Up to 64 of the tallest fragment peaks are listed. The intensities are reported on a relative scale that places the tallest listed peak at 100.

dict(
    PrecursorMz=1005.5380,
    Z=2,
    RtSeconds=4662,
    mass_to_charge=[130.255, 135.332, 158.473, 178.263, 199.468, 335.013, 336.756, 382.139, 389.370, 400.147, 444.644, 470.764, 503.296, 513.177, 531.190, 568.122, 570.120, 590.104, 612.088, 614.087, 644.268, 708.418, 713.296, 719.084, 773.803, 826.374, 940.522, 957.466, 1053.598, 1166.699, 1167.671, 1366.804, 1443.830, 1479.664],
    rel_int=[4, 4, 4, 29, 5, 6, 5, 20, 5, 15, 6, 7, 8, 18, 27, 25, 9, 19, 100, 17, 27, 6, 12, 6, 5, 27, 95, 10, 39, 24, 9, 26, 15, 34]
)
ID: GN[Ammonia-loss]GTSMISLIIPPKDQISR (0.35)
Measured neutral mass: 2009.061 Da
Ions assigned: 503.296 -> y4; 940.522 -> y8; 1053.598 -> y9; 1166.699 -> y10; 1366.804 -> y12; 400.147 -> b5; 531.190 -> b6; 644.268 -> b7; 957.466 -> b10; 382.139 -> b5-H2O; 513.177 -> b6-H2O; 713.296 -> b8-H2O; 826.374 -> b9-H2O

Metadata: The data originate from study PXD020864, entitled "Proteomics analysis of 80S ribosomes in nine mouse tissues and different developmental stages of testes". Source species: Mus musculus. The sample: material: kidney; time: adult; extract: 80S ribosome (monosome) proteins. The peptides result from digestion with trypsin. MS/MS on Orbitrap Fusion Lumos, fragmentation by HCD.